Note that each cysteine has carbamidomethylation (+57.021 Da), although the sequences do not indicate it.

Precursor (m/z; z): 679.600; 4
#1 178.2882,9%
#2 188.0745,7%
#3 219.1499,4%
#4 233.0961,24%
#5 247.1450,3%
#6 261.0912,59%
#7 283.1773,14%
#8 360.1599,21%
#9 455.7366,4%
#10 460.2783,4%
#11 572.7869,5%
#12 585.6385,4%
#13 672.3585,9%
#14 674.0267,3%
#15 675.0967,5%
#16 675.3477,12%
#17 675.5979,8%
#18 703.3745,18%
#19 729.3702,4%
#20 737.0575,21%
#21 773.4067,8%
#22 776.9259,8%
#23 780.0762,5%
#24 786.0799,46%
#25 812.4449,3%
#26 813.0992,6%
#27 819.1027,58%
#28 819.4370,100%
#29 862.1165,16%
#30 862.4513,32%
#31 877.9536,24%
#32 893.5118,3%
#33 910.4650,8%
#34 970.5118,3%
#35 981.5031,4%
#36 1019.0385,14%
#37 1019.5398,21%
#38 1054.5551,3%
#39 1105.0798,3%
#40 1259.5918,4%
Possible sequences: {"MEVFTAPGKPTVVVDYAHTPDALEK": 0.99}
Elemental formula: C123H191N29O38S
Intensity explained: 93%
Bond coverage: 16 of 24
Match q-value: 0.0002
Precursor neutral mass: 2714.371 Da
Order not shown by the fragments: G8-K9, P10-V12, P20-D21, A22-K25
Peak labels: y4 = 460.2783; y6 = 672.3585; y7 = 773.4067; y8 = 910.4650; y8²⁺ = 455.7366; y9 = 981.5031; y10²⁺ = 572.7869; y11 = 1259.5918; y13²⁺ = 729.3702; y16²⁺ = 877.9536; y16³⁺ = 585.6385; y18²⁺ = 970.5118; y19²⁺ = 1019.0385; y20²⁺ = 1054.5551; y20³⁺ = 703.3745; y21²⁺ = 1105.0798; y21³⁺ = 737.0575; y22³⁺ = 786.0799; y23³⁺ = 819.1027; y24³⁺ = 862.1165; b2 = 261.0912; b3 = 360.1599; a2 = 233.0961; precursor-H2O⁴⁺ = 675.0967; precursor-NH3⁴⁺ = 675.3477; VF-CO internal = 219.1499; VF internal = 247.1450; PGK internal = 283.1773; precursor-NH3⁴⁺+i = 675.5979; y23³⁺+i = 819.4370; y24³⁺+i = 862.4513; y19²⁺+i = 1019.5398

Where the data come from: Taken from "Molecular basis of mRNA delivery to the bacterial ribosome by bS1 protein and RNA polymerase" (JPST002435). The biological material was derived from Escherichia coli. Recorded for this sample: fraction: peptide SEC fraction 7. The digest was prepared with trypsin. Acquired on Orbitrap Fusion Lumos with HCD.